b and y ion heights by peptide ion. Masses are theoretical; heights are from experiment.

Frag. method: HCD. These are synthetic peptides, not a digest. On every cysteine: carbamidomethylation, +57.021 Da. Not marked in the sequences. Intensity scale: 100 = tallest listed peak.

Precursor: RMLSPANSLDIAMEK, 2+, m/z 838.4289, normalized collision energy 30
ion 1085.541: 100 b10
ion 543.274: 43 b10²⁺
ion 147.113: 38 y1
ion 1269.662: 37 b12
ion 407.196: 36 y3
ion 591.317: 36 y5
ion 478.233: 32 y4
ion 276.155: 30 y2
ion 1400.703: 28 b13
ion 635.335: 24 b12²⁺
ion 1198.625: 21 b11
ion 1529.745: 20 b14
ion 488.265: 17 b4
ion 970.514: 16 b9
ion 599.816: 15 b11²⁺
ion 770.398: 11 b7
ion 857.430: 9 b8
ion 429.219: 9 b8²⁺
ion 656.355: 8 b6
ion 706.344: 8 y6
ion 401.233: 7 b3
ion 1188.593: 7 y11
ion 765.376: 3 b14²⁺
ion 485.761: 3 b9²⁺
ion 906.460: 3 y8
ion 1275.625: 2 y12
ion 819.428: 2 y7
ion 288.149: 2 b2

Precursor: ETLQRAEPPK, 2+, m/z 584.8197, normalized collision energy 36
ion 828.421: 100 b7
ion 341.218: 79 y3
ion 244.166: 51 y2
ion 699.378: 15 b6
ion 925.474: 10 b8
ion 628.341: 9 b5
ion 938.542: 8 y8
ion 147.113: 8 y1
ion 825.458: 6 y7
ion 231.098: 6 b2
ion 520.298: 4 y9²⁺
ion 414.714: 3 b7²⁺
ion 697.399: 3 y6
ion 469.775: 3 y8²⁺
ion 463.241: 2 b8²⁺
ion 470.261: 2 y4
ion 1022.527: 2 b9
ion 350.193: 1 b6²⁺
ion 541.298: 1 y5
ion 511.767: 1 b9²⁺

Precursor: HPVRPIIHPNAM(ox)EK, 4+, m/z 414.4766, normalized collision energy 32
ion 813.509: 100 b7
ion 353.165: 75 y6²⁺
ion 407.258: 49 b7²⁺
ion 608.271: 46 y5
ion 475.788: 33 b8²⁺
ion 705.324: 30 y6
ion 506.613: 29 y13³⁺
ion 212.099: 28 y3²⁺
ion 147.113: 27 y1
ion 494.228: 25 y4
ion 387.893: 24 b10³⁺
ion 350.716: 18 b6²⁺
ion 235.119: 15 b2
ion 411.572: 13 b11³⁺
ion 700.425: 13 b6
ion 276.155: 11 y2
ion 423.191: 10 y3
ion 581.336: 7 b10²⁺
ion 245.648: 6 b4²⁺
ion 490.288: 6 b4
ion 616.854: 5 b11²⁺
ion 950.568: 3 b8
ion 421.695: 3 y7²⁺
ion 474.262: 2 y12³⁺
ion 460.584: 2 b12³⁺
ion 317.528: 2 b8³⁺
ion 334.187: 2 b3
ion 294.174: 1 b5²⁺

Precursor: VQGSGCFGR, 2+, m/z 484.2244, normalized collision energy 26
ion 740.314: 100 y7
ion 228.134: 30 b2
ion 434.690: 11 y8²⁺
ion 683.293: 6 y6
ion 596.261: 5 y5
ion 868.373: 5 y8
ion 285.156: 4 b3
ion 539.240: 3 y4
ion 379.209: 3 y3
ion 232.140: 3 y2

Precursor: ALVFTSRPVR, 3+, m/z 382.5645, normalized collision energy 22
ion 481.283: 100 y8²⁺
ion 431.748: 31 y7²⁺
ion 185.128: 10 b2
ion 537.825: 7 y9²⁺
ion 358.214: 4 y6²⁺
ion 284.197: 1 b3
ion 175.119: 1 y1
ion 371.240: 1 y3
ion 307.690: 1 y5²⁺
ion 431.265: 1 b4
ion 715.421: 1 y6

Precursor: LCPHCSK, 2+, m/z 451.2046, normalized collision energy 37
ion 394.175: 100 y3
ion 628.287: 74 y5
ion 531.234: 51 y4
ion 147.113: 30 y1
ion 274.122: 22 b2
ion 266.121: 15 y4²⁺
ion 314.647: 14 y5²⁺
ion 234.145: 13 y2

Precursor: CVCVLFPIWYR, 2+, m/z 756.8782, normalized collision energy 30
ion 734.398: 100 y5
ion 994.551: 98 y7
ion 881.467: 96 y6
ion 260.106: 78 b2
ion 1253.650: 78 y9
ion 420.137: 74 b3
ion 1093.619: 40 y8
ion 519.205: 24 b4
ion 524.262: 12 y3
ion 175.119: 11 y1
ion 338.182: 9 y2
ion 632.289: 8 b5
ion 637.346: 2 y4
ion 779.358: 1 b6

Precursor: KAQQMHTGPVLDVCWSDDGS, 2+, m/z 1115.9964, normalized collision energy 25
ion 1034.964: 100 b18²⁺
ion 977.451: 48 b17²⁺
ion 876.421: 39 b15²⁺
ion 1063.475: 35 b19²⁺
ion 919.937: 27 b16²⁺
ion 724.356: 26 b6
ion 666.237: 22 y6
ion 826.267: 19 y7
ion 1078.546: 19 b10
ion 1191.630: 18 b11
ion 783.382: 18 b14²⁺
ion 1306.657: 16 b12
ion 825.404: 15 b7
ion 1405.726: 15 b13
ion 703.366: 13 b13²⁺
ion 925.336: 11 y8
ion 1016.430: 9 y18²⁺
ion 328.198: 7 b3